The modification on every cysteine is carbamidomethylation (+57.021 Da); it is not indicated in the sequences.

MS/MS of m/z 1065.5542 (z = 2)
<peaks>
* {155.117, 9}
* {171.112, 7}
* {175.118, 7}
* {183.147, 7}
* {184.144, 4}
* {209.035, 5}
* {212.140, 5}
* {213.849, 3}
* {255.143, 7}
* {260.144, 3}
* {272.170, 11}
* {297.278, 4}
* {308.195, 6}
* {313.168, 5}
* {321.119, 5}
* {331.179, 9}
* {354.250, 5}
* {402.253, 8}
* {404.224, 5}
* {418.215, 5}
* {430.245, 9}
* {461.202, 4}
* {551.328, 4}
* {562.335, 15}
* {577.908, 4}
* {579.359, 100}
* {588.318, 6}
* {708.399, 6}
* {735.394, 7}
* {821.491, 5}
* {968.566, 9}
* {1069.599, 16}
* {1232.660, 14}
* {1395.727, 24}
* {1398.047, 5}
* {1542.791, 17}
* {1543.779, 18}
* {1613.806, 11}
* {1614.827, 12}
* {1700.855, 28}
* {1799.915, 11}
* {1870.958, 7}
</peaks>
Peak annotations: int AV (171.112), y1 (175.118), y2-NH3 (255.143), b2 (260.144), y2 (272.170), int PPI (308.195), b3-H2O (313.168), b3 (331.179), a4 (402.253), b4 (430.245), y5-NH3 (562.335), y5 (579.359), b6 (588.318), y6 (708.399), b7 (735.394), y7 (821.491), y8 (968.566), y9 (1069.599), y10 (1232.660), y11 (1395.727), y12 (1542.791), y13 (1613.806), y14 (1700.855), y15 (1799.915), y16 (1870.958)
Putative peptide: KMAVSAFYYTFLEPPIPR - confident
Molecular formula: C103H152N22O25S
Calculated mass: 2129.1020 Da
Share of listed intensity explained: 77%
Cleavages seen: 14 of 17
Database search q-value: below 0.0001
Source protein: Putative Nitrite oxidoreductase, cytochrome c containing membrane subunit (NITMOv2_3640, A0A0K2GHE3)
Taxon: Nitrospira moscoviensis
Observed mass: 2129.094 Da

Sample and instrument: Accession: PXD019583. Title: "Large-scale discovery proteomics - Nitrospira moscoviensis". Sample organism: Nitrospira moscoviensis. The sample: run type: fraction series; strain: M-1; genome: NZ_CP011801.1; material: cells; medium: NOB mineral salts medium with nitrite; setting: membrane bioreactor, steady state; extract: soluble protein fraction, high pH reversed-phase fractionated; fraction: high pH fraction 8. Enzyme used for proteolysis: trypsin. MS instrument: Q Exactive.